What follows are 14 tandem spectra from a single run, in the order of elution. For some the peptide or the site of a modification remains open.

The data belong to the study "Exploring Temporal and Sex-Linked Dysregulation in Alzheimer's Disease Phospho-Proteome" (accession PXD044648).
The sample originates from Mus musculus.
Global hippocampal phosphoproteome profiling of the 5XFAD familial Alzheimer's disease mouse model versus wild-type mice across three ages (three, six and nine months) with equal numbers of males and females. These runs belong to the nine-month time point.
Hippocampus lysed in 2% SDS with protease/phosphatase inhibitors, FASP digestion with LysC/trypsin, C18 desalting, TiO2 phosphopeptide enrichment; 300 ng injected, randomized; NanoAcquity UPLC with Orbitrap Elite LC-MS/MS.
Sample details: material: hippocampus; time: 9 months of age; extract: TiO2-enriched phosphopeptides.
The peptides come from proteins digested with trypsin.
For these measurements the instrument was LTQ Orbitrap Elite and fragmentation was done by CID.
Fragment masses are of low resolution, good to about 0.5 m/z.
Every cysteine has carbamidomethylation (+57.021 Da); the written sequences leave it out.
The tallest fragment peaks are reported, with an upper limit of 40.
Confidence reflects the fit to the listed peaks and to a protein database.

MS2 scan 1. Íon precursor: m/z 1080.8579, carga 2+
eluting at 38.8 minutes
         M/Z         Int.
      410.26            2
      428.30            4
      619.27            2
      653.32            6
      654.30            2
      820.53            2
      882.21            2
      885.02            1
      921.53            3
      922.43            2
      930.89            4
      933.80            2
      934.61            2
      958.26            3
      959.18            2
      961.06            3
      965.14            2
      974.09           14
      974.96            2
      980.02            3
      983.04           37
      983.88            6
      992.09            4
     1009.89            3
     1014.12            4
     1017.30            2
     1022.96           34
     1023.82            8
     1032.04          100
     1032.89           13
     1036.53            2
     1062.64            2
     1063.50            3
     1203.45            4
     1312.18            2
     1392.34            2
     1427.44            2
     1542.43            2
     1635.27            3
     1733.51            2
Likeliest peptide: no confident match

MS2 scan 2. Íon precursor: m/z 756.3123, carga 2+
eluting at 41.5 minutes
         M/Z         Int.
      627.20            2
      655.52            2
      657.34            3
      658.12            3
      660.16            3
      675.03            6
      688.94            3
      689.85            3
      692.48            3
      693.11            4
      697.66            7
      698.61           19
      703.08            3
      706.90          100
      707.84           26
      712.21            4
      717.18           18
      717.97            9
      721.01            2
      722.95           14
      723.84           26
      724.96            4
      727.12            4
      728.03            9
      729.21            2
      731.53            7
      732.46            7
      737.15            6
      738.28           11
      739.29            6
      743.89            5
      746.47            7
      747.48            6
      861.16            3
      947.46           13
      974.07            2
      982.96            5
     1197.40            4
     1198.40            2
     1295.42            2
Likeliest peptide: SKS(ph)EM(ox)NYIEGEK at M+1
ID confidence: 35%
Fragment assignments:
parent-H3PO4^2+	706.90
y6	738.28
y6 isotope	739.29
y10-H3PO4	1197.40
y10-H3PO4 isotope	1198.40
y10	1295.42

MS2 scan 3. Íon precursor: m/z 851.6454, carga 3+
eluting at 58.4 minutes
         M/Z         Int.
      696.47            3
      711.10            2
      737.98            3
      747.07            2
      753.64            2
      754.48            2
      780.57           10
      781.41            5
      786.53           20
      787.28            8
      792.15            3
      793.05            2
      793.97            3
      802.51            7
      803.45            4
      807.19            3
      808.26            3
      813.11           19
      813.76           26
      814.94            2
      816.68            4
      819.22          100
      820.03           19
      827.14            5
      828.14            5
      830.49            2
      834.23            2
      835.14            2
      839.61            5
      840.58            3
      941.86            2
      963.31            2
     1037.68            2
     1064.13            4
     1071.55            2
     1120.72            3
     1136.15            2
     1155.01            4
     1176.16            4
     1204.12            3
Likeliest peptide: IAELEEERS(ph)QGS(ph)TSNS(ph)DWM(ox)K
ID confidence: 15%
Next best: IAELEEERS(ph)QGS(ph)TS(ph)NSDWM(ox)K (prob. 15%); IAELEEERS(ph)QGST(ph)S(ph)NSDWM(ox)K (prob. 5%); IAELEEERS(ph)QGST(ph)SNS(ph)DWM(ox)K (prob. 5%)
Fragment assignments (first sequence):
b12-H3PO4^2+	696.47
b13-H3PO4^2+	747.07
a7 or b13-H2O^2+	786.53
parent-H3PO4^3+	819.22
y7	963.31
y17-H3PO4^2+	1071.55
b19-H3PO4^2+	1155.01

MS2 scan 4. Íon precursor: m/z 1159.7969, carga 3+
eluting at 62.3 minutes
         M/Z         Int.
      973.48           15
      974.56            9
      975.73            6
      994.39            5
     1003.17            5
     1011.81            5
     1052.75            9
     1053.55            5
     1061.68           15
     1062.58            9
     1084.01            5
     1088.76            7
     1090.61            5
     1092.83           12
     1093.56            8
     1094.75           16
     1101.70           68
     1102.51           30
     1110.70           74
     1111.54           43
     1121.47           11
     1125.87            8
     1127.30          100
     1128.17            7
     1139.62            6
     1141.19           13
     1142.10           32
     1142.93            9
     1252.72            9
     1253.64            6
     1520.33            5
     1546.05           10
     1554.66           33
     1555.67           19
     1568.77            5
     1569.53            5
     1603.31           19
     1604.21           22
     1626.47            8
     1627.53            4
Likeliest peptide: VQIPVSHPDPEPVS(ph)DNEDDS(ph)YDEEVHDPR at M+1
ID confidence: 25%
Next best: VQIPVSHPDPEPVSDNEDDS(ph)Y(ph)DEEVHDPR at M+1 (prob. 5%); VQIPVSHPDPEPVS(ph)DNEDDSY(ph)DEEVHDPR at M+1 (prob. 5%)
Fragment assignments (first sequence):
b9	973.48
b9 isotope	974.56
y27^3+	1084.01
y18-H3PO4^2+	1090.61
b28^3+	1101.70
b20-H3PO4^2+	1110.70
parent-H3PO4^3+	1127.30
y18^2+	1139.62
y20^2+	1252.72
b26^2+	1546.05
y26^2+	1568.77
b27^2+	1603.31

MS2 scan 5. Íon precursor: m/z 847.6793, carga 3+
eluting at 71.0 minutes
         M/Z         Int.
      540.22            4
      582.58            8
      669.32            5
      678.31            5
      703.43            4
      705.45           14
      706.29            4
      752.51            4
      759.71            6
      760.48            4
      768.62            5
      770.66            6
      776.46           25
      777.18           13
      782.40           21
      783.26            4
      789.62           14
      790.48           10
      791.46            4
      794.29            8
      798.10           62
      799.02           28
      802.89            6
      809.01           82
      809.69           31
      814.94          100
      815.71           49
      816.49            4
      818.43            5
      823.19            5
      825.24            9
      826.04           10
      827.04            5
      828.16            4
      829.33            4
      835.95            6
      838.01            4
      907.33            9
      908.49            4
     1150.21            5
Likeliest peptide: RSSAGS(ph)LES(ph)NVEGSIISS(ph)PHMR
ID confidence: 10%
Next best: RSS(ph)AGS(ph)LESNVEGSIISS(ph)PHMR (prob. 10%); RS(ph)SAGS(ph)LESNVEGSIISS(ph)PHMR (prob. 10%); RSS(ph)AGSLES(ph)NVEGSIISS(ph)PHMR (prob. 10%)
Fragment assignments (first sequence):
y4	540.22
y6-NH3	777.18
b21^3+ or y21-H2O^3+	789.62
y6	794.29
b15-H2O^2+	809.01
parent-H3PO4^3+	814.94
b16-H3PO4^2+	825.24
y7	907.33
y7 isotope	908.49

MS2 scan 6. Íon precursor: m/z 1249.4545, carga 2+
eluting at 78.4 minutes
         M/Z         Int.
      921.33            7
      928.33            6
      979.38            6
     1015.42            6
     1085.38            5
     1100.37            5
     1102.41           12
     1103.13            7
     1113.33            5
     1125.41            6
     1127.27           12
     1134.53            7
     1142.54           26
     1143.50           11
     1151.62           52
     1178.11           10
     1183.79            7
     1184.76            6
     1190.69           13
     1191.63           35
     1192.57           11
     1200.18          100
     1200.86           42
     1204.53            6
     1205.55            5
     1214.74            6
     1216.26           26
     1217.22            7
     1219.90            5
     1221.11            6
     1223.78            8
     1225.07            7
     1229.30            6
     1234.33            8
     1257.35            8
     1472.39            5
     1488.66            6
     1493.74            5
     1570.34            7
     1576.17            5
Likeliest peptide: VAELEEEQSQGS(ph)SS(ph)YS(ph)DWVK
ID confidence: 10%
Next best: VAELEEEQSQGSS(ph)S(ph)YS(ph)DWVK (prob. 10%); VAELEEEQSQGS(ph)S(ph)SYS(ph)DWVK (prob. 10%); VAELEEEQSQGS(ph)S(ph)S(ph)YSDWVK (prob. 10%)
Fragment assignments (first sequence):
b8	928.33
b9	1015.42
y8-H2O	1113.33
b10-H2O	1125.41
parent-H3PO4^2+	1200.86
y10-H3PO4	1257.35
y12-H3PO4	1472.39
y12	1570.34

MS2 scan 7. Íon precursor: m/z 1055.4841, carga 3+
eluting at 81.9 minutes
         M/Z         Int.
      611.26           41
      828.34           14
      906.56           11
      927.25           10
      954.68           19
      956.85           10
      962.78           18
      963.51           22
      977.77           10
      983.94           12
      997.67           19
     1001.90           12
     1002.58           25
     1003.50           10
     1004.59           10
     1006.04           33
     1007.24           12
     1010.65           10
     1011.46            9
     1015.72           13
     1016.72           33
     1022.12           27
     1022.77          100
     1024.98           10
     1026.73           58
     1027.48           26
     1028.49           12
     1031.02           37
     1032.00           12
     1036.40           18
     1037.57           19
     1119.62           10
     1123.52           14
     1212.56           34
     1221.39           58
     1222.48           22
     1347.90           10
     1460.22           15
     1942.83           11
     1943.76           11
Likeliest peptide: ATTPQLTDVSEDLDQQSLPS(ph)EPEEALNR at M+1
ID confidence: 55%
Fragment assignments:
y10^2+	611.26
y7 or b8	828.34
b17-H2O^2+	906.56
b9	927.25
y17-H2O^2+	1001.90
parent-H3PO4^3+	1022.77
y18-H3PO4^2+	1026.73
y10-H3PO4	1123.52
y10	1221.39
y10 isotope	1222.48
b18	1942.83
b18 isotope	1943.76

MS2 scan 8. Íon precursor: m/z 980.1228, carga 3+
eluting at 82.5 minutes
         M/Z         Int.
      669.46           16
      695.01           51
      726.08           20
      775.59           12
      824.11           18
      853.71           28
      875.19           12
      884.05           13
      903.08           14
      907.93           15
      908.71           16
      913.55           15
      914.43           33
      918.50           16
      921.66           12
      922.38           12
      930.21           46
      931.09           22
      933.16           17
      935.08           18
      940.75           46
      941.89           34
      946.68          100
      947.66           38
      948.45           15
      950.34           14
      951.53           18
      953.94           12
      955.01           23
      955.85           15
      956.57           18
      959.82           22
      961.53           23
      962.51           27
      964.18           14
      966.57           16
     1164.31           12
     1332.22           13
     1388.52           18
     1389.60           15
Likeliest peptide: QVS(ph)VTNDGSQLGALVPSECGDLSDPALK at M+1
ID confidence: 25%
Next best: QVSVTNDGS(ph)QLGALVPSECGDLSDPALK at M+1 (prob. 15%); QVSVT(ph)NDGSQLGALVPSECGDLSDPALK at M+1 (prob. 15%)
Fragment assignments (first sequence):
y13^2+	695.01
b14^2+	726.08
b15^2+	775.59
b16^2+	824.11
y18^2+	921.66
b9-H2O	950.34
y13	1388.52
y13 isotope	1389.60

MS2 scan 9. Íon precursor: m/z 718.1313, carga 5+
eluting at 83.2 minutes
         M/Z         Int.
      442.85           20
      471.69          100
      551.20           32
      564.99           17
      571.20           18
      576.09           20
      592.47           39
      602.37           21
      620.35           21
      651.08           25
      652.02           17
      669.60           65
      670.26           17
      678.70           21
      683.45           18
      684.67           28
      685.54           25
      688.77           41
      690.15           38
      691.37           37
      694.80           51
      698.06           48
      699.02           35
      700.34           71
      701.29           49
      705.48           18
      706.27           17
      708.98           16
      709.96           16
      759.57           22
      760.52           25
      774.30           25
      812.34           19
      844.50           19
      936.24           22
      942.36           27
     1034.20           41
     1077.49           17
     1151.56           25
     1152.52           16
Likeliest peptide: GPSPLVTMTPAVPAVTPVDEESS(ph)DGEPDQEAVQR at M+1
ID confidence: 35%
Next best: GPSPLVTMTPAVPAVTPVDEES(ph)SDGEPDQEAVQR at M+1 (prob. 30%); GPSPLVTMTPAVPAVT(ph)PVDEESSDGEPDQEAVQR at M+1 (prob. 20%)
From protein: Serine/threonine-protein kinase SIK3 (Sik3, Q6P4S6)
Taxon: Mus musculus
Fragment assignments (first sequence):
b9^2+	442.85
y8^2+	471.69
b6	551.20
y10^2+	564.99
y5	602.37
parent-H3PO4^5+	698.06
y13-H3PO4^2+	700.34
b16^2+	760.52
y17-H3PO4^2+ or y16^2+	936.24
y8	942.36
y18^2+	1034.20
b12	1151.56
b12 isotope	1152.52

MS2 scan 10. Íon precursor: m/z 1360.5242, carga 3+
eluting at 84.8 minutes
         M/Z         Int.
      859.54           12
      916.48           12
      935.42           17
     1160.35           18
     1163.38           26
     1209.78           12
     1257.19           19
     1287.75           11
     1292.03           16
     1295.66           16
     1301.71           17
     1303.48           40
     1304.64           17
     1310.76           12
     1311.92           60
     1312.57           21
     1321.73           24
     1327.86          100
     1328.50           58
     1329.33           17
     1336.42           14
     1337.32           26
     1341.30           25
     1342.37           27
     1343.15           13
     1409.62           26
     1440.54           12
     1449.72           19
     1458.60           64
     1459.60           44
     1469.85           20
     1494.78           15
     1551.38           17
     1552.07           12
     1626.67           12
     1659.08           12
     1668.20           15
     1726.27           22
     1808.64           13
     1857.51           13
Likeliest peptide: DAEEALDSFGGAPLDNSADDADADGPGDSGDGEDELEMT(ph)K at M+1
ID confidence: 35%
Next best: DAEEALDSFGGAPLDNSADDADADGPGDS(ph)GDGEDELEMTK at M+1 (prob. 15%); DAEEALDSFGGAPLDNS(ph)ADDADADGPGDSGDGEDELEMTK at M+1 (prob. 5%)
Fragment assignments (first sequence):
y17^2+	916.48
y22^2+	1160.35
b12	1163.38
b27^2+	1287.75
y11	1303.48
y11 isotope	1304.64
parent-H3PO4^3+	1327.86
y28-H3PO4^2+	1409.62
y28-H2O^2+	1449.72
y28^2+	1458.60
y31^2+	1551.38
y33^2+	1668.20

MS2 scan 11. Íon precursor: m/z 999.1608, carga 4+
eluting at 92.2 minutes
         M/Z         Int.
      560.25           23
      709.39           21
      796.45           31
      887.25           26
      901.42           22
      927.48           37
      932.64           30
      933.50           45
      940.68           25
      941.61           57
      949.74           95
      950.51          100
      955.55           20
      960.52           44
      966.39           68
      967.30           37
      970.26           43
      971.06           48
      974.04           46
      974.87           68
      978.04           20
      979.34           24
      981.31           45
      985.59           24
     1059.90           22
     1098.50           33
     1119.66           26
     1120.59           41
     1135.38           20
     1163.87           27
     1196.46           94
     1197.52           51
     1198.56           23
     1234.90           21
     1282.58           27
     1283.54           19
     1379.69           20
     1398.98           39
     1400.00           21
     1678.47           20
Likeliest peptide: LPQSGS(ph)QSSMIPS(ph)PPEDDEEEDNDEPLLSGFGDVSK at M+1
ID confidence: 10%
Next best: LPQSGSQS(ph)SMIPS(ph)PPEDDEEEDNDEPLLSGFGDVSK at M+1 (prob. 10%); LPQS(ph)GSQSSMIPS(ph)PPEDDEEEDNDEPLLSGFGDVSK at M+1 (prob. 10%); LPQSGSQSS(ph)MIPS(ph)PPEDDEEEDNDEPLLSGFGDVSK at M+1 (prob. 10%)
Fragment assignments (first sequence):
y11^2+	560.25
y7	709.39
y8	796.45
parent-H3PO4^4+	974.87
b10-H3PO4	985.59
b11-H3PO4	1098.50
y11	1119.66
b11	1196.46
b11 isotope	1197.52
y25^2+	1398.98

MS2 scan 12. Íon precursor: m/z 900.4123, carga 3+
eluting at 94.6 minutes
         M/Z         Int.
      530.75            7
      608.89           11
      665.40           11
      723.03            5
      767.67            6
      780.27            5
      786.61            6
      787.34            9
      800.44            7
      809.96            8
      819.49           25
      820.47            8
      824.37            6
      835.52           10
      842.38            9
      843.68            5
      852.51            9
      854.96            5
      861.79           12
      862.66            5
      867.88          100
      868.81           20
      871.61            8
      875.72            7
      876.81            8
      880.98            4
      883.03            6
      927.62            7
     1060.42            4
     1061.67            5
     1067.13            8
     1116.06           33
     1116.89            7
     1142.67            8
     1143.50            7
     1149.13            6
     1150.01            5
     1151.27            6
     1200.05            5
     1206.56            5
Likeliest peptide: GSVGPAPS(ph)LS(ph)ELDLRPPS(ph)PINLSR
ID confidence: 60%
Next best: GSVGPAPS(ph)LS(ph)ELDLRPPSPINLS(ph)R (prob. 25%)
From protein: Proline-rich transmembrane protein 3 (Prrt3, Q6PE13)
Taxon: Mus musculus
Fragment assignments (first sequence):
y10^2+	608.89
y11^2+	665.40
y12^2+	723.03
y21^3+	819.49
y22^3+	852.51
parent-H3PO4^3+	867.88
y15^2+	927.62
y9	1060.42
y18-H3PO4^2+	1067.13
y18^2+	1116.06
y19-H2O^2+ or b11	1142.67
y20^2+	1200.05

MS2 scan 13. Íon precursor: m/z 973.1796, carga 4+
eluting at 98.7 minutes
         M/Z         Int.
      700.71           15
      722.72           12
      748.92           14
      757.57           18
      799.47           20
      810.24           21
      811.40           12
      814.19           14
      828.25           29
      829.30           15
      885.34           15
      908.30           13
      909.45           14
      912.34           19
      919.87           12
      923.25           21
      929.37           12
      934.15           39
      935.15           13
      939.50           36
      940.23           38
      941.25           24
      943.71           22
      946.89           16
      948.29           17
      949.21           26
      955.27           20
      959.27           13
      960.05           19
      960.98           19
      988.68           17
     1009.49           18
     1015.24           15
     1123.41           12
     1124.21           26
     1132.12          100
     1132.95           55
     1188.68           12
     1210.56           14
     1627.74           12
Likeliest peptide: ESGLDYYPPSQYLLPVLEQDGAENTQDS(ph)PDGPASR at M+1
ID confidence: 35%
Next best: ESGLDYYPPSQYLLPVLEQDGAENTQDSPDGPAS(ph)R at M+1 (prob. 10%); ESGLDYYPPSQ(deam)YLLPVLEQDGAENT(ph)QDSPDGPASR (prob. 10%)
Fragment assignments (first sequence):
b7-H2O	810.24
b7-H2O isotope	811.40
b7	828.25
b7 isotope	829.30
y21^2+	1132.12
y22^2+	1188.68
y11	1210.56

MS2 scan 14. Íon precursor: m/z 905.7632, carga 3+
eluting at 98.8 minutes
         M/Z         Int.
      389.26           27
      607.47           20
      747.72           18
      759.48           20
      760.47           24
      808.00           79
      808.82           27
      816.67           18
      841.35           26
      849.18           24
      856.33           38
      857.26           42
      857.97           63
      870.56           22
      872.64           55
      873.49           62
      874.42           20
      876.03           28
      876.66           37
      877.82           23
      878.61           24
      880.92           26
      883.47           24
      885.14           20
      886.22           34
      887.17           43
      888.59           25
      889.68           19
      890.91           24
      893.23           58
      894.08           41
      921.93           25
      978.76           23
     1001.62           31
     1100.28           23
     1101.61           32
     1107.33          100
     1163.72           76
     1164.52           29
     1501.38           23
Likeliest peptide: LSN(deam)GS(ph)IDSTDDTSQIVELQELLEK
ID confidence: 25%
Next best: LSNGS(ph)IDSTDDTSQIVELQELLEK at M+1 (prob. 15%); LS(ph)NGSIDSTDDTSQIVELQELLEK at M+1 (prob. 15%); LSNGS(ph)IDSTDDTSQ(deam)IVELQELLEK (prob. 10%)
Fragment assignments (first sequence):
y3	389.26
y10^2+	607.47
y6	759.48
b16-H2O^2+	849.18
b16^2+	857.97
y7	872.64
parent-H3PO4^3+	873.49
y15^2+	880.92
b18^2+	978.76
y8	1001.62
b20^2+	1107.33